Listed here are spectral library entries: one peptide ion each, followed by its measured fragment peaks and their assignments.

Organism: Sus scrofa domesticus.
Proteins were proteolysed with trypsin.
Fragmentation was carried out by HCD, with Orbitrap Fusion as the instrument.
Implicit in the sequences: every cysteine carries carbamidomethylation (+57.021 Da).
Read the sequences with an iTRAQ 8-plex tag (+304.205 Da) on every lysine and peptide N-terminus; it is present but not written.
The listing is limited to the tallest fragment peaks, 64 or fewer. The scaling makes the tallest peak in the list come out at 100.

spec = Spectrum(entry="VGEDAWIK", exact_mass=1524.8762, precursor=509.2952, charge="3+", moz=np.array([110.07, 129.10, 130.07, 130.09, 132.08, 136.08, 139.09, 141.09, 143.10, 145.10, 145.11, 147.11, 149.12, 153.11, 157.10, 159.09, 159.10, 161.11, 163.11, 170.06, 187.07, 187.09, 201.18, 203.18, 205.19, 213.11, 215.12, 219.19, 221.19, 223.20, 272.18, 302.10, 305.21, 323.22, 374.23, 376.24, 376.28, 392.24, 404.28, 414.27, 420.23, 433.26, 434.25, 442.27, 450.31, 451.31, 461.30, 493.36, 547.34, 548.29, 550.38, 562.35, 564.40, 582.36, 590.34, 634.38, 660.42, 676.35, 704.37, 705.37, 748.41, 776.41, 934.49, 962.49]), height=np.array([7, 6, 15, 4, 7, 7, 10, 19, 17, 8, 7, 20, 9, 13, 4, 100, 6, 4, 5, 6, 5, 10, 26, 34, 17, 4, 4, 23, 27, 13, 5, 4, 24, 4, 4, 6, 4, 4, 36, 6, 8, 7, 8, 11, 5, 98, 11, 4, 7, 6, 4, 4, 30, 5, 9, 4, 4, 7, 4, 60, 7, 43, 8, 5]), annotation=["", "", "", "", "", "", "", "", "", "", "", "", "", "", "", "W immonium", "", "", "", "", "internal GE", "", "", "", "", "", "", "", "", "", "", "internal GED", "", "", "", "", "a1", "", "b1", "", "", "", "", "", "", "y1", "b2", "", "", "", "", "a3", "y2", "", "b3", "", "", "", "", "b4", "a5", "b5", "a6", "b6"])
Assignment confidence: 99%

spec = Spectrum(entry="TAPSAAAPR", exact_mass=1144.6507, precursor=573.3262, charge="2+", moz=np.array([110.07, 139.09, 141.09, 143.10, 145.10, 147.11, 149.12, 157.10, 158.08, 159.10, 160.09, 161.11, 163.11, 173.46, 175.12, 186.10, 201.18, 203.18, 205.19, 212.14, 219.19, 221.19, 223.20, 255.15, 272.17, 292.14, 305.21, 326.19, 327.16, 343.21, 362.23, 376.24, 388.24, 398.20, 406.25, 451.31, 459.28, 471.29, 471.79, 477.29, 521.30, 564.32, 669.37, 732.41, 740.41, 797.42, 803.46, 823.44, 824.44, 838.44, 839.44, 841.45, 923.47, 925.47, 927.47, 959.59, 979.53, 981.54, 983.55, 996.55, 997.54, 999.55, 1001.55, 1003.57]), height=np.array([17, 12, 15, 16, 8, 16, 9, 18, 7, 16, 7, 10, 11, 7, 17, 17, 26, 39, 23, 8, 13, 17, 10, 34, 15, 7, 12, 9, 9, 7, 16, 6, 21, 11, 15, 10, 7, 9, 8, 18, 6, 13, 50, 9, 32, 8, 10, 7, 7, 12, 32, 100, 6, 7, 8, 24, 6, 8, 7, 9, 17, 24, 22, 15]), annotation=["", "", "", "", "", "", "", "", "", "", "", "", "", "", "y1", "", "", "", "", "", "", "", "", "y2-NH3", "y2", "", "", "y3-NH3", "internal APSA", "y3", "", "", "", "internal PSAAA", "b1", "", "b2-H2O", "", "", "b2", "", "precursor-H2O^2", "y7", "b5", "y8", "", "b6", "", "", "", "", "", "", "", "", "", "", "", "", "", "", "", "", ""])
Assignment confidence: 99%

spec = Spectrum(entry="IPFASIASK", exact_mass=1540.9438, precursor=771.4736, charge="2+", moz=np.array([110.07, 136.08, 139.09, 141.09, 143.10, 145.10, 145.11, 147.11, 149.12, 155.08, 157.10, 158.08, 159.10, 160.09, 161.11, 163.11, 173.46, 175.12, 183.15, 189.09, 201.18, 203.18, 205.19, 217.13, 219.19, 221.19, 223.20, 245.13, 249.05, 257.08, 304.22, 305.21, 316.17, 326.10, 383.12, 385.19, 390.30, 401.13, 403.20, 404.28, 417.29, 418.29, 419.24, 420.24, 451.31, 518.32, 538.35, 562.34, 564.40, 580.36, 590.34, 609.38, 651.43, 661.38, 703.43, 707.38, 774.46, 809.50, 820.46, 821.44, 880.56, 928.54, 1124.66, 1237.76]), height=np.array([14, 31, 19, 38, 30, 16, 11, 34, 17, 6, 10, 10, 16, 8, 10, 12, 7, 10, 6, 6, 30, 40, 21, 6, 22, 26, 14, 7, 12, 7, 20, 54, 11, 6, 13, 8, 24, 16, 8, 10, 6, 100, 17, 12, 57, 10, 22, 6, 6, 7, 17, 21, 9, 6, 8, 6, 16, 8, 9, 8, 6, 6, 41, 8]), annotation=["", "", "", "", "", "", "", "", "", "", "", "", "", "", "", "", "", "", "", "", "", "", "", "", "", "", "", "", "", "", "", "", "internal PFA", "", "", "", "a1", "", "internal PFAS", "", "", "b1", "", "", "y1", "", "y2", "", "", "", "", "y3", "", "", "", "", "", "y5", "", "", "y6", "", "y8", ""])
Assignment confidence: 99%

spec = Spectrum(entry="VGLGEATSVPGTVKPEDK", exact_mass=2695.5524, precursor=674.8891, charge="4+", moz=np.array([110.07, 136.08, 139.09, 141.09, 143.10, 145.10, 147.11, 149.12, 155.08, 157.10, 159.10, 175.12, 201.18, 203.18, 205.19, 219.19, 221.19, 223.20, 262.15, 286.15, 305.21, 369.26, 374.23, 390.30, 392.24, 404.28, 408.70, 418.29, 451.31, 461.30, 531.38, 564.40, 574.38, 588.35, 631.41, 646.41, 666.39, 666.88, 703.37, 760.45, 761.44, 785.42, 787.50, 789.97, 790.46, 792.44, 800.38, 818.40, 829.41, 831.48, 846.44, 931.49, 932.50, 985.54, 1001.56, 1029.53, 1044.58, 1046.54, 1130.58, 1187.63, 1188.66, 1202.66, 1204.67, 1206.67]), height=np.array([30, 11, 16, 21, 23, 11, 23, 11, 11, 10, 12, 41, 34, 47, 20, 28, 34, 18, 14, 10, 47, 10, 12, 11, 17, 28, 11, 46, 58, 21, 20, 12, 18, 61, 13, 29, 10, 10, 82, 39, 43, 12, 11, 32, 35, 39, 10, 40, 32, 15, 12, 18, 13, 12, 23, 17, 13, 30, 13, 11, 18, 16, 34, 100]), annotation=["", "", "", "", "", "", "", "", "", "", "", "", "", "", "", "", "", "", "", "", "", "", "", "", "", "b1", "", "", "y1", "b2", "", "", "b3", "", "b4", "", "", "", "", "b5", "", "", "", "y9^2", "y9^2 isotope", "y4", "", "", "", "b6", "", "", "", "", "b8-H2O", "", "", "", "", "", "", "", "", ""])
Assignment confidence: 99%